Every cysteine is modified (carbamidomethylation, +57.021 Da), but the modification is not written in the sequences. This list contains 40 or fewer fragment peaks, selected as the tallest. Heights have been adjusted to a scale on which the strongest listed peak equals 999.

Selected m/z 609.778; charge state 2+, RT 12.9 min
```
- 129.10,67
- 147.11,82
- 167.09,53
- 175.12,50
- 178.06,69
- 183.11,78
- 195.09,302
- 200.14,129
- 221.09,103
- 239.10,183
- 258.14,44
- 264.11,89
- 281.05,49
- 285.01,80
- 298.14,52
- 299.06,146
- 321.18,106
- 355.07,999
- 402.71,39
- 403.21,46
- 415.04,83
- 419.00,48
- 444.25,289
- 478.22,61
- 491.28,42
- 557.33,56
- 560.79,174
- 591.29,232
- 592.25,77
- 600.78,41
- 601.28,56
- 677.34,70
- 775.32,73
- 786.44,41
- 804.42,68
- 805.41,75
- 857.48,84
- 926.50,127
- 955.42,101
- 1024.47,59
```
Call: GHS[+79.9663]ATQLPAEK
Probability correct: 0.99
Elemental formula: C48H80N15O20P
Theoretical neutral mass: 1217.5442 Da
Share of listed intensity explained: 38%
Bond coverage: 6 of 10
From protein: Testis-specific H1 histone (H1-7, Q75WM6)
Location: 34-44
Taxon: Homo sapiens
Interpreted peaks:
| m/z | ion |
|---|---|
| 129.10 | y1-H2O |
| 147.11 | y1 |
| 167.09 | a2 |
| 195.09 | b2 |
| 258.14 | y2-H2O |
| 264.11 | b3-H3PO4 |
| 298.14 | internal-PAE |
| 444.25 | y4 |
| 557.33 | y5 |
| 560.79 | precursor-H3PO4^2 |
| 600.78 | precursor-H2O^2 |
| 601.28 | precursor-H2O^2 M+1 |
| 677.34 | b7-H3PO4 |
| 775.32 | b7 |
| 786.44 | y7 |
| 857.48 | y8 |
| 926.50 | y9-H3PO4 |
| 1024.47 | y9 |

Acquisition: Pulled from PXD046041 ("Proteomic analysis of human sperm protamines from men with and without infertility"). Organism(s): Homo sapiens. Experimental condition: material: sperm; extract: acid-extracted protamines, gel bands of protamine 1 and 2. enzyme=trypsin. Spectra from Orbitrap Fusion Lumos.